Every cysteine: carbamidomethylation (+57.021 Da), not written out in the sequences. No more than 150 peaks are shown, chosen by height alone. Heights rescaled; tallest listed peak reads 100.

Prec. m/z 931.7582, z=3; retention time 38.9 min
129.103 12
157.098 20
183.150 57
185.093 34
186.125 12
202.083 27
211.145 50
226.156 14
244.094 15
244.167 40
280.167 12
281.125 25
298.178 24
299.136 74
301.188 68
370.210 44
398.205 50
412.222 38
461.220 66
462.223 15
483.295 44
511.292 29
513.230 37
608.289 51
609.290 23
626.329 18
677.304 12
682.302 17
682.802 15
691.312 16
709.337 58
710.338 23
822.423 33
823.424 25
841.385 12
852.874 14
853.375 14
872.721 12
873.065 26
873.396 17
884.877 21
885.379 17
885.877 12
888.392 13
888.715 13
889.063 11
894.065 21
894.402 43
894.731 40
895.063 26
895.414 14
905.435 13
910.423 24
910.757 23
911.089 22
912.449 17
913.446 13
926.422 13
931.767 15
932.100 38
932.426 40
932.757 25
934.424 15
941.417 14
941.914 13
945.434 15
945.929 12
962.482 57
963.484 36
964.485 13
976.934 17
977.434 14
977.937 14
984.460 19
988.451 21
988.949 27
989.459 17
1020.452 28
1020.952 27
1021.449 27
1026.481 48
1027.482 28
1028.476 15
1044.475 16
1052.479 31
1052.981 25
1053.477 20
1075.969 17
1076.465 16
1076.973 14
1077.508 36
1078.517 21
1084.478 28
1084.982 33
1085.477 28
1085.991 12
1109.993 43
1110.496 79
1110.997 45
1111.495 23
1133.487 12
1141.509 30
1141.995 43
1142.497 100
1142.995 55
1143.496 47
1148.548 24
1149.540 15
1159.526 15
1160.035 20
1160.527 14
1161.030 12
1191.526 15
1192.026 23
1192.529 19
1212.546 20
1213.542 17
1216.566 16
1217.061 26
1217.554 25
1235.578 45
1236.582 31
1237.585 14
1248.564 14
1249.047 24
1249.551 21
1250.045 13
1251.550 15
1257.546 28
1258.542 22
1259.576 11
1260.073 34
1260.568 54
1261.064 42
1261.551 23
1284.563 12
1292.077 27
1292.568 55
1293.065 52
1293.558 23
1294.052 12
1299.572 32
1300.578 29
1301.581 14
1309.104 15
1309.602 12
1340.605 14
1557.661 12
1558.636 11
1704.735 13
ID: no peptide assigned

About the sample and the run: The sample derives from Homo sapiens. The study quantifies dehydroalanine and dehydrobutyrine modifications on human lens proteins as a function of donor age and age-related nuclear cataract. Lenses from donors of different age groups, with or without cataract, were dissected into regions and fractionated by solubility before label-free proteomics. Experimental condition: material: lens fiber cells; extract: urea-insoluble fraction. Digestion: trypsin. MS instrument: Q Exactive | fragmentation: HCD.